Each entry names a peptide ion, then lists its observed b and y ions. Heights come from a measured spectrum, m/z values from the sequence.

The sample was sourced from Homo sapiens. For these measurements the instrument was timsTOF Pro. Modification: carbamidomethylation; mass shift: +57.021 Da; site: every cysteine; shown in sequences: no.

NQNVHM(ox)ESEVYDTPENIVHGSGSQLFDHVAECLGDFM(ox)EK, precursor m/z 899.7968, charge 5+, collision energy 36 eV
picco 243.109 int. 88 (b2)
picco 435.182 int. 76 (b7²⁺)
picco 456.220 int. 51 (b4)
picco 478.698 int. 90 (b8²⁺)
picco 543.219 int. 71 (b9²⁺)
picco 570.259 int. 50 (y4)
picco 592.754 int. 100 (b10²⁺)
picco 593.279 int. 7 (b5)
picco 674.285 int. 92 (b11²⁺)
picco 731.799 int. 45 (b12²⁺)
picco 742.308 int. 93 (y6)
picco 782.323 int. 28 (b13²⁺)
picco 869.357 int. 39 (b7)
picco 895.370 int. 59 (b15²⁺)
picco 956.389 int. 16 (b8)
picco 1021.453 int. 86 (y17²⁺)
picco 1085.432 int. 16 (b9)
picco 1184.500 int. 40 (b10)
picco 1190.520 int. 70 (y21²⁺)
picco 1215.502 int. 51 (y10)

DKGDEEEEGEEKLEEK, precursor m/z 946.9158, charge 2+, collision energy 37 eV
picco 416.178 int. 100 (b4)
picco 545.220 int. 70 (b5)
picco 646.377 int. 86 (y5)
picco 775.420 int. 30 (y6)
picco 961.484 int. 53 (y8)
picco 1118.412 int. 97 (b10)

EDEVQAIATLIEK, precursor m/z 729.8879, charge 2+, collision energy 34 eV
picco 374.119 int. 62 (b3)
picco 389.239 int. 53 (y3)
picco 473.188 int. 75 (b4)
picco 502.324 int. 56 (y4)
picco 601.246 int. 63 (b5)
picco 603.371 int. 71 (y5)
picco 672.284 int. 64 (b6)
picco 674.408 int. 100 (y6)
picco 785.368 int. 17 (b7)
picco 787.492 int. 70 (y7)
picco 856.405 int. 50 (b8)
picco 858.529 int. 89 (y8)
picco 986.588 int. 55 (y9)
picco 1085.656 int. 39 (y10)
picco 1214.699 int. 28 (y11)